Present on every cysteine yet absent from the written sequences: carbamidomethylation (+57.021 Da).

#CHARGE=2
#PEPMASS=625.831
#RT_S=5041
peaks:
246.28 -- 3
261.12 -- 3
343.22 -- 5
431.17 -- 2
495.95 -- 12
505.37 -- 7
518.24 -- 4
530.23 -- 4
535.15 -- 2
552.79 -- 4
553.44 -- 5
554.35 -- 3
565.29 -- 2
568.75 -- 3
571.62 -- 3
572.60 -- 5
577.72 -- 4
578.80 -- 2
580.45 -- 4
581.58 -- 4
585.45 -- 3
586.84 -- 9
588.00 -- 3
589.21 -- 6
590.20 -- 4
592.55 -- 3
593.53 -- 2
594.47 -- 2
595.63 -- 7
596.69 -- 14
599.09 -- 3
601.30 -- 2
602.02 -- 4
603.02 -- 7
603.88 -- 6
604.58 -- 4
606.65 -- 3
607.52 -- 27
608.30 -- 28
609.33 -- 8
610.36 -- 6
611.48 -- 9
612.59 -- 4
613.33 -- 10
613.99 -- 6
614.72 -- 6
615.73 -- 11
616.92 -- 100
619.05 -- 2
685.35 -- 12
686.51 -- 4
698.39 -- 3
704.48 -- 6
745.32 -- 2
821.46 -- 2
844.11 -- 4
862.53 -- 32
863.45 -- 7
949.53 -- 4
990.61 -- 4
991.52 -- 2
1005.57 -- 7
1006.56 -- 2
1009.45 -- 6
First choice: QIFGTWSGINK
Certainty: high
Other candidates: none close
Mods: none | Calculated monoisotopic mass: 1249.6455 Da | Share of listed intensity explained: 32% | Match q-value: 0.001 | Species: Saccharomyces cerevisiae | Precursor neutral mass: 1249.647 Da
Peak assignments: 261.12: y2, 704.48: y6, 862.53: y8, 990.61: b9, 530.23: b5-NH3, 616.92: p-H2O²⁺, 863.45: y8 isotope

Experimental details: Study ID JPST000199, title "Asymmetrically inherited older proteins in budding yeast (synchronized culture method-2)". The biological source of the sample is Saccharomyces cerevisiae. Experimental condition: run type: fraction series; material: mother cells; time: one synchronized cell cycle from virgin G1 cells; fraction: 21. Digestion of the proteins employed trypsin. Spectra were acquired on LTQ Orbitrap. The fragment scans are low resolution (about ±0.5 m/z).